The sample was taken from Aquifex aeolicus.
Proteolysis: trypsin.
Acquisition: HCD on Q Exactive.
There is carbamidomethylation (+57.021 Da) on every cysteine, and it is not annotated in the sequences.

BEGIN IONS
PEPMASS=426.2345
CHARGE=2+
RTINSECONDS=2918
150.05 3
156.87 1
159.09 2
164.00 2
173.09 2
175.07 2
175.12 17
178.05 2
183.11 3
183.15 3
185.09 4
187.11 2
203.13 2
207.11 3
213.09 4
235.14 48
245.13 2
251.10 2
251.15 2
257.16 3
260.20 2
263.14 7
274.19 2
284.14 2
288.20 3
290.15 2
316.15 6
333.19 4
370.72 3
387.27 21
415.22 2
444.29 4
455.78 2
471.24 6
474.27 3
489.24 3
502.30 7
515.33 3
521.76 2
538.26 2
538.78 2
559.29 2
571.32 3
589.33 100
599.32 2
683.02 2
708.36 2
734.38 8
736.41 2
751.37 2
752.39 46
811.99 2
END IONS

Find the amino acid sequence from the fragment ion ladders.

The uncharged mass of the precursor at m/z 426.2345 (2+) is 850.454 Da.

y ions: C-terminus first, starting mass water plus a proton (19.018):
y1 175.12: +156.10 = R
y2 274.19: +99.07 = V
y3 387.27: +113.08 = L/I
y4 502.30: +115.03 = D
y5 589.33: +87.03 = S
y6 752.39: +163.06 = Y
Delta (MH+ - last y): 99.07 = V

The matched peptide reads VYSDLVR and has a calculated mass of 850.455 Da. Note that the steps do not separate L from I.

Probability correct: 99%
Marked peaks:
- y1+, 175.12
- y2+, 274.19
- y3+, 387.27
- y4+, 502.30
- y5+, 589.33
- y6+, 752.39
- b2+, 263.14
- y2-NH3+, 257.16
- y5-H2O+, 571.32
- y6-H2O+, 734.38
- b2-H2O+, 245.13
- a2+, 235.14
- internal-YS, 251.10
- internal-SDL, 316.15
- internal-SDLV, 415.22